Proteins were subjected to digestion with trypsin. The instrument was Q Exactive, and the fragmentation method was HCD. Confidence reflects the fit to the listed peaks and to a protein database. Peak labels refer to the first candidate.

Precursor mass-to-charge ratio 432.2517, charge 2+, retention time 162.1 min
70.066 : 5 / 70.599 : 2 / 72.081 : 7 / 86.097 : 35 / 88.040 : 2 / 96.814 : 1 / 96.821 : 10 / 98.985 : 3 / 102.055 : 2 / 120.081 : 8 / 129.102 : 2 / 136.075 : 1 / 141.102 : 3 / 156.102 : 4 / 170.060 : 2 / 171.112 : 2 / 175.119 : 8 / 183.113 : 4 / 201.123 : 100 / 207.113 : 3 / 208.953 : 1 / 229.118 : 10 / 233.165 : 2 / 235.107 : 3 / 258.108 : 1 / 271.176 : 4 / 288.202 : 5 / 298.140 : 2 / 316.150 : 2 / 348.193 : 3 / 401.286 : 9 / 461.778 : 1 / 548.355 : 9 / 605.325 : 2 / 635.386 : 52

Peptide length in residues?
It has 7 residues.

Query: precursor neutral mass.
Result 862.489 Da; calc: (m/z − 1.00728) × 2.

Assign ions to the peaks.
- 175.119: y1
- 288.202: y2
- 401.286: y3
- 548.355: y4
- 635.386: y5
- 229.118: b2
- 316.150: b3
- 271.176: y2-NH3
- 298.140: b3-H2O
- 88.040: a1
- 201.123: a2
- 207.113: internal SF-CO
- 235.107: internal SF
- 348.193: internal ISF
- 86.097: L/I immonium
- 120.081: F immonium

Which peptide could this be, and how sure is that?
DISFILR
Match confidence: 98%